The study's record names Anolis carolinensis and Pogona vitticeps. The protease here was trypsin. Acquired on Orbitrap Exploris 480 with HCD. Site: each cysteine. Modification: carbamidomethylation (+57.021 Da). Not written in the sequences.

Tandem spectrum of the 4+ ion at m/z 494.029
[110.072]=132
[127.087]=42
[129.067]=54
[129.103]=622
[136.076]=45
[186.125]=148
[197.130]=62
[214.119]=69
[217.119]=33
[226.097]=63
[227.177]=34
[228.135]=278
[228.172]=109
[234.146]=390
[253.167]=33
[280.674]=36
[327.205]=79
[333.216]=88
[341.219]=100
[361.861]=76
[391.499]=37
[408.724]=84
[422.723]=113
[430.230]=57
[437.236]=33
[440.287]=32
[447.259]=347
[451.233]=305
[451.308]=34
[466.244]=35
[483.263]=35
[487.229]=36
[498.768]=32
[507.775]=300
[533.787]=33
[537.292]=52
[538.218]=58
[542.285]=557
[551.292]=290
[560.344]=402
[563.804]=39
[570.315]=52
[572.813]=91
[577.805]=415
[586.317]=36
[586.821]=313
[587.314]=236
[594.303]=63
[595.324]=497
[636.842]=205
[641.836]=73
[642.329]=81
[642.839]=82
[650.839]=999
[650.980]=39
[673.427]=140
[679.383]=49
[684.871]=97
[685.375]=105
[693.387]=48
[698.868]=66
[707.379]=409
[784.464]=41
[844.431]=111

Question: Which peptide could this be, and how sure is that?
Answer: LRNWHHGLSAQILNVKS (confidence 0.99)

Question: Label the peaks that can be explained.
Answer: 110.072 -> H immonium, 127.087 -> b2-17(2+), 186.125 -> int(NV-28), 214.119 -> int(NV), 217.119 -> y2-17, 227.177 -> int(IL), 228.135 -> int(LN), 228.172 -> int(VK), 234.146 -> y2, 253.167 -> b2-17, 280.674 -> y5(2+), 327.205 -> int(LNV), 333.216 -> y3, 341.219 -> int(ILN), 422.723 -> b6(2+), 430.230 -> y4-17, 440.287 -> int(ILNV), 447.259 -> y4, 451.233 -> b7(2+), 498.768 -> b8-18(2+), 507.775 -> b8(2+), 542.285 -> b9-18(2+), 551.292 -> b9(2+), 560.344 -> y5, 570.315 -> b4, 577.805 -> b10-18(2+), 641.836 -> b11-18(2+), 642.329 -> b11-17(2+), 650.839 -> b11(2+), 673.427 -> y6, 679.383 -> a5, 693.387 -> y13-18(2+), 698.868 -> b12-17(2+), 707.379 -> b5, 784.464 -> y7-17, 844.431 -> b6

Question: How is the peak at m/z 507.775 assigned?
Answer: At m/z 507.775: b8(2+), corresponding to the first 8 residues (LRNWHHGL), charge 2+.

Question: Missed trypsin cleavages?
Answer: 2 altogether: after R2 and K16.

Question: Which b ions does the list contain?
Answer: b4, b5, b6, b7, b8, b9 and b11.

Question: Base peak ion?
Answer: At m/z 650.839 the ion is b11(2+), which denotes the first 11 residues (LRNWHHGLSAQ), charge 2+.